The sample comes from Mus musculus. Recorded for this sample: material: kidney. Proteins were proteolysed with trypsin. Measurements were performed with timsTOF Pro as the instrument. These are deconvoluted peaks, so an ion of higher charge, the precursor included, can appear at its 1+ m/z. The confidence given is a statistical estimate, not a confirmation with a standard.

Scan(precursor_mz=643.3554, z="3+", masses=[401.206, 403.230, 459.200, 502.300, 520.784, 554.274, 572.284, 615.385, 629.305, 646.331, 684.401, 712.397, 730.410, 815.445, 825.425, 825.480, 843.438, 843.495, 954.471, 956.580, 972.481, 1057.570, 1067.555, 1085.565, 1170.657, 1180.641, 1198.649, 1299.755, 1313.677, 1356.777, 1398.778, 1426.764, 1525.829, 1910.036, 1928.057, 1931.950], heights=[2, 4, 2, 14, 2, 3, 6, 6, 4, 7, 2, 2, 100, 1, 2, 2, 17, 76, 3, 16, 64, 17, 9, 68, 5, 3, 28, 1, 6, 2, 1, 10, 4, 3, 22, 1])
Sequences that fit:
1. GHYTIGK(hib)EIIDLVLDR: 90%
PTMs: hydroxyisobutyrylation on K7
Chemical formula: C87H142N22O27
Error: +1.5 ppm
Matched intensity: 97%
Cleavages seen: 10 of 15
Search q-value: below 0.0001
Residues the ladder does not order: G1-T4, L14-R16
Peak annotations: internal GK(hib)E at 401.206 | y3 at 403.230 | b4 at 459.200 | y4 at 502.300 | b5-H2O at 554.274 | b5 at 572.284 | y5 at 615.385 | b6 at 629.305 | y6-H2O at 712.397 | y6 at 730.410 | a7 at 815.445 | b7-H2O at 825.425 | y7-H2O at 825.480 | b7 at 843.438 | y7 at 843.495 | b8-H2O at 954.471 | y8 at 956.580 | b8 at 972.481 | a9 at 1057.570 | b9-H2O at 1067.555 | b9 at 1085.565 | a10 at 1170.657 | b10-H2O at 1180.641 | b10 at 1198.649 | y10 at 1299.755 | b11 at 1313.677 | y11 at 1356.777 | b12 at 1426.764 | b13 at 1525.829 | precursor at 1928.057